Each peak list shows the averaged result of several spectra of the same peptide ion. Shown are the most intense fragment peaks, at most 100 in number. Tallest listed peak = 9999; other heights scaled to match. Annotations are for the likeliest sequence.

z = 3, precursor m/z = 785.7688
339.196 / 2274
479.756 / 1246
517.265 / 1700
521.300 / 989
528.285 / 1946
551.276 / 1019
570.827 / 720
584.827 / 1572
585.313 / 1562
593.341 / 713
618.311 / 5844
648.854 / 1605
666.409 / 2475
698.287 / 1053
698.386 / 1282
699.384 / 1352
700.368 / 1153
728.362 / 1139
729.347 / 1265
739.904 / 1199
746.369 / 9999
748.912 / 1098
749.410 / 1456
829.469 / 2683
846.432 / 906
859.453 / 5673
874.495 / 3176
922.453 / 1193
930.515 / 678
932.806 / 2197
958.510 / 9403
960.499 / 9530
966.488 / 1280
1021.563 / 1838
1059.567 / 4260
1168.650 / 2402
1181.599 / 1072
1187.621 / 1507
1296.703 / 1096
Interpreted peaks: 746.369: y6, 960.499: y8, 958.510: b8, 618.311: y5, 859.453: y7, 1059.567: y9, 829.469: b7, 666.409: b6, 1168.650: b10, 339.196: int(PIQ), 517.265: y4, 585.313: y10-H2O 2+, 1187.621: y10, 699.384: y12 2+, 729.347: y6-NH3, 728.362: y6-H2O, 1296.703: b11, 930.515: a8
Putative peptide: LPLITQYEPIQVTLQTDQVR
Reliability: 0.99
Mods: none
Calculated monoisotopic mass: 2354.2846 Da
Share of listed intensity explained: 69%
Residues the ladder does not order: L1-Q6, P9-I10, D17-R20

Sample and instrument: Sample species: Zea mays. Precursor fragmentation: CID.